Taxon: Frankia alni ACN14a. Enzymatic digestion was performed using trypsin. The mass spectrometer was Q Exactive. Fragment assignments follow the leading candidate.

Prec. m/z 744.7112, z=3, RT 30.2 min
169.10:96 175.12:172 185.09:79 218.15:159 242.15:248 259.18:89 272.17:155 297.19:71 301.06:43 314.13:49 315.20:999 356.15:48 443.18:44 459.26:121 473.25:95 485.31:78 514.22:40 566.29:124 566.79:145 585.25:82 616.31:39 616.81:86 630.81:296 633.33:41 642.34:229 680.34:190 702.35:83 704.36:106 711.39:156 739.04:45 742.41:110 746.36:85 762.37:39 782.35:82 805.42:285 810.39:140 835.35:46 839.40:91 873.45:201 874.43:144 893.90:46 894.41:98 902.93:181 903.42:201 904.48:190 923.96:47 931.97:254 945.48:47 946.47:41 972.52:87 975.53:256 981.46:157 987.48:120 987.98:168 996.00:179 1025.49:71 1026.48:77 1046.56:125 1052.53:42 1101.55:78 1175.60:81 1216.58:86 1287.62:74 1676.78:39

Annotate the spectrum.
218.15 = y2 +AK | 315.20 = y3 +P | 485.31 = y5 +GL | 742.41 = y7 +EQ | 873.45 = y8 +M | 972.52 = y9 +V | 1101.55 = y10 +E | 1216.58 = y11 +D | 1287.62 = y12 +A | 931.97 = y17++ | 996.00 = y18++ +Q | 1052.53 = y19++ +L | 242.15 = b3 +GAL | 711.39 = b7 | 473.25 = b9++ +PH | 566.29 = b11++ +AD | 630.81 = b12++ +E | 680.34 = b13++ +V | 810.39 = b15++ +ME | 902.93 = b17++ +QG | 297.19 = y3-H2O | 987.48 = y18-NH3++ | 893.90 = b17-H2O++ | 894.41 = b17-NH3++ | 739.04 = p-NH3+++ | 169.10 = int PA | 566.79 = b11++ M+1 | 987.98 = y18-NH3++ M+1

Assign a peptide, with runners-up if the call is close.
GALQNARPHADEVMEQGLPAK (0.99)
Likely co-fragmented peptide: SPEEAAVTAVNTSGR (2+), giving 175.12 = y1 | 185.09 = b2 | 314.13 = b3 | 443.18 = b4 | 514.22 = b5 | 585.25 = b6 | 633.33 = y6 | 805.42 = y8 | 904.48 = y9 | 975.53 = y10 | 1046.56 = y11 | 1175.60 = y12